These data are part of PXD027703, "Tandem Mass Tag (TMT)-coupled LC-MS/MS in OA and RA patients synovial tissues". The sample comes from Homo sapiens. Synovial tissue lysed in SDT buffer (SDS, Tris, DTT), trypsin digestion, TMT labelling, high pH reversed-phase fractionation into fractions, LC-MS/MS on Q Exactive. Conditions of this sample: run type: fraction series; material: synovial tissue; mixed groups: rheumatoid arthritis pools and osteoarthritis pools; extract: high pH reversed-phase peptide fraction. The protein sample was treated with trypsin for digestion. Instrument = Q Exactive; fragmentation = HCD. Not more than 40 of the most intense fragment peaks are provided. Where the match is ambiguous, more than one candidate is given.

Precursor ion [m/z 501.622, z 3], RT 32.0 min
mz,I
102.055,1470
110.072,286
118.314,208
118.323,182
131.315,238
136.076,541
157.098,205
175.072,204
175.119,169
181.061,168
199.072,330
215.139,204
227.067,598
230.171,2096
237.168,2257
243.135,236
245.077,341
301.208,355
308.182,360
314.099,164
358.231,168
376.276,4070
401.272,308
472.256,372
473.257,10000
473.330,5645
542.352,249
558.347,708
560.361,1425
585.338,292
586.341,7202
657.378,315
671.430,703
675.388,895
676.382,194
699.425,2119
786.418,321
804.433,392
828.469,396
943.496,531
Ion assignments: y1 at 376.28 | y2 at 473.33 | y2²⁺ at 237.17 | y3 at 560.36 | y4 at 675.39 | y5 at 804.43 | b1 at 301.21 | b2 at 358.23 | b3 at 473.26 | b4 at 586.34 | b5 at 699.43 | b6 at 828.47 | b7 at 943.50 | y3-H2O at 542.35 | y4-H2O at 657.38 | y5-H2O at 786.42 | a4 at 558.35 | a5 at 671.43 | internal LE-CO at 215.14 | internal ED-H2O at 227.07 | internal LE at 243.14 | internal ED at 245.08 | Imm-E at 102.06 | cleaved tag at 230.17
Shortlist:
* (tmt)-AGDLLEDSPK(tmt) (confidence 99%)
Modifications: a TMT 6/10/11-plex tag on the N-terminus and a TMT 6/10/11-plex tag on K10
Elemental formula: C60[13C]8H113N13[15N]2O22
Calculated mass: 1501.8394 Da
Matched intensity: 91%
Bonds covered: 9 of 9
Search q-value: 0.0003
From protein: Hepatoma-derived growth factor (HDGF, P51858)
Protein positions: 158-167
Protein's organism: Homo sapiens
Precursor neutral mass: 1501.844 Da
Stretches of unproven order: none